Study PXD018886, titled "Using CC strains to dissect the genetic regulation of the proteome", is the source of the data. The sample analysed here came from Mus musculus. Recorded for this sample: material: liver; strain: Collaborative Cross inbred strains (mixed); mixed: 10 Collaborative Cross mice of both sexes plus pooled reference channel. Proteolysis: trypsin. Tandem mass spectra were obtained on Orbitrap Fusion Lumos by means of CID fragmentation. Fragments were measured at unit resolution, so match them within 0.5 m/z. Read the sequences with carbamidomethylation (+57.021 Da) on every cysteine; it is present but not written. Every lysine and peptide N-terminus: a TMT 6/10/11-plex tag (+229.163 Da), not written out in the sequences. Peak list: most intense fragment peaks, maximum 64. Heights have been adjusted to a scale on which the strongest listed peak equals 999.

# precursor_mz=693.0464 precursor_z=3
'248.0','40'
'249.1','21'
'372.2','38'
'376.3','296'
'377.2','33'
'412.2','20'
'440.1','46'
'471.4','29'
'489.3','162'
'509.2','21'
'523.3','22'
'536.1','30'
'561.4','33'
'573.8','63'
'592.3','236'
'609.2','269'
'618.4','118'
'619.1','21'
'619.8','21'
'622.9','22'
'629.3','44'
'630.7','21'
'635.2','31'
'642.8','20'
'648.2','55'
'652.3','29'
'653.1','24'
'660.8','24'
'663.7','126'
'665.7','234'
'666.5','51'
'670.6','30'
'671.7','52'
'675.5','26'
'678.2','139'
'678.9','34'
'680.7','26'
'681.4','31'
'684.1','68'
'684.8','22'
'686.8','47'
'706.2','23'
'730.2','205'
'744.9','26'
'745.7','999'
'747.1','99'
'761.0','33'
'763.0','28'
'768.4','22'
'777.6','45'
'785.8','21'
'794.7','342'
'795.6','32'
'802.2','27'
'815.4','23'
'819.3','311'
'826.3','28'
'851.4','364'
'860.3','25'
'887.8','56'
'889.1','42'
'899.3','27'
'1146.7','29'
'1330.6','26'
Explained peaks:
376.3,y1
489.3,y2
618.4,y3
747.1,y4
815.4,y12^2
561.4,b3
509.2,b7^2
1146.7,b8
573.8,b8^2
609.2,b9^2
1330.6,b10
665.7,b10^2
794.7,b12^2
851.4,b13^2
471.4,y2-H2O
730.2,b11^2 or y4-NH3
377.2,y1 13C
Rank 1: SMLEAQQEALEELK (99%)
Modifications: only the fixed ones; Elemental formula: C84[13C]8H155N19[15N]2O30S; Monoisotopic mass: 2076.1179 Da; Precursor mass error: -0.2 ppm; Intensity explained: 43%